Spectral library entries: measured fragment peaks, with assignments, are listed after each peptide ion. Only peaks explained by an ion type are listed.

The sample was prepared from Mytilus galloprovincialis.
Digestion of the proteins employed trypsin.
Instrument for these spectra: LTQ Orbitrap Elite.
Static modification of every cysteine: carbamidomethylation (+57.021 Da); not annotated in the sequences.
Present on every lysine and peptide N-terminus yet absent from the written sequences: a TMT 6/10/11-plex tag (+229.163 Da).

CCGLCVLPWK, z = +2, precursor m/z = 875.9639
230.170 100 intact tag
362.206 18 a1
376.275 29 y1
390.200 15 b1
607.251 21 b3
659.407 45 y3
692.343 23 a4
720.336 27 b4
772.492 13 y4
852.370 25 a5
880.367 68 b5
951.445 16 a6
979.437 22 b6
Confidence: secure

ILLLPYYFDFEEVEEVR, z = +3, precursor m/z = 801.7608
120.080 46 imm F
136.075 63 imm Y
175.119 20 y1
230.170 54 intact tag
274.188 18 y2
315.260 12 a1
343.254 31 b1
456.338 74 b2
532.269 10 y4
541.426 9 a3
569.422 88 b3
631.339 14 y5
682.505 100 b4
889.422 11 y7
1036.488 13 y8
Confidence: secure

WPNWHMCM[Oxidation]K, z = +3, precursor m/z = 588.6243
104.052 3 imm M
110.071 100 imm H
159.092 55 imm W
230.170 86 intact tag
376.276 20 y1
388.254 19 a1
398.181 4 int. PNW
416.249 61 b1
459.312 17 y2-CH4SO
475.744 2 b5^2
523.311 3 y2
535.238 3 int. PNWH
599.351 15 a3
619.344 44 y3-CH4SO
627.344 80 b3
683.338 3 y3
750.383 41 y4-CH4SO
785.429 40 a4
813.424 24 b4
887.444 9 y5-CH4SO
Confidence: secure